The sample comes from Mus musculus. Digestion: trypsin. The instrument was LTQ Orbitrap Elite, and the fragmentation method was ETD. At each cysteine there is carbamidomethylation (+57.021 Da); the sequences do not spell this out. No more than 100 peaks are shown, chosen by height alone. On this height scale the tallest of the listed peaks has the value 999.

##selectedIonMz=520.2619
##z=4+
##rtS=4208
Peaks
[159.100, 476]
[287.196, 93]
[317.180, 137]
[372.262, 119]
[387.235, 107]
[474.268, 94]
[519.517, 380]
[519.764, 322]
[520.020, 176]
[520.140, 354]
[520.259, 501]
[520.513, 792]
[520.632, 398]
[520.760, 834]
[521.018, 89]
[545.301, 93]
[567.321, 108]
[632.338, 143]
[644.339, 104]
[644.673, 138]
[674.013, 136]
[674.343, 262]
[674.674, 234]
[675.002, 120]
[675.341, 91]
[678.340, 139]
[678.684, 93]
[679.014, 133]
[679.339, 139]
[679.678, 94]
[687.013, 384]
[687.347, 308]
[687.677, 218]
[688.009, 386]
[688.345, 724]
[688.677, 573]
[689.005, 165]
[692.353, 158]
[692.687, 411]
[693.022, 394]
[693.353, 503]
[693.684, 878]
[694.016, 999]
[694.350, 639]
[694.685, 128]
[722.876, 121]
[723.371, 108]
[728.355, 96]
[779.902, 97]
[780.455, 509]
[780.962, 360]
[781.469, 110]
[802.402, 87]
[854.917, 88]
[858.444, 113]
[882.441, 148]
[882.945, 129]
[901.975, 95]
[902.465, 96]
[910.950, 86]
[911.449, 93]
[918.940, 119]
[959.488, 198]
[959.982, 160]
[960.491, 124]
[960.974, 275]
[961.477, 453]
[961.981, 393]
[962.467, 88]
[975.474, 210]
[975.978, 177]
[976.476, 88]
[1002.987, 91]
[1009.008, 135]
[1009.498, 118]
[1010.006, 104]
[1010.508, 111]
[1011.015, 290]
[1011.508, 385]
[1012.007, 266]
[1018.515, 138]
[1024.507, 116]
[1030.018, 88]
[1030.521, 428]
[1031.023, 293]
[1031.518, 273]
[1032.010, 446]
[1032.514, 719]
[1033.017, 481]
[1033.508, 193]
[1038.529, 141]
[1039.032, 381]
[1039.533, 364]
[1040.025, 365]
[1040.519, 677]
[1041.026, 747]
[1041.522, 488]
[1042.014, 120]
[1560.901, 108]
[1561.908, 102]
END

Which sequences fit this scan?
LVEAHGTFVTATCTVCRR, 99%

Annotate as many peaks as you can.
- 520.760: precursor++++ 2nd isotope
- 520.513: precursor++++ isotope
- 520.259: precursor++++
- 159.100: z1
- 961.477: c17++ isotope
- 961.981: c17++ 2nd isotope
- 960.974: c17++
- 567.321: c5
- 728.355: z12++

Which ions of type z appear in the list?
z1 and z12.

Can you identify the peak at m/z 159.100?
m/z 159.100: z1, the last residue (R), charge 1+.

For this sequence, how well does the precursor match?
We calculate m/z 520.2622, so the error is -0.6 ppm.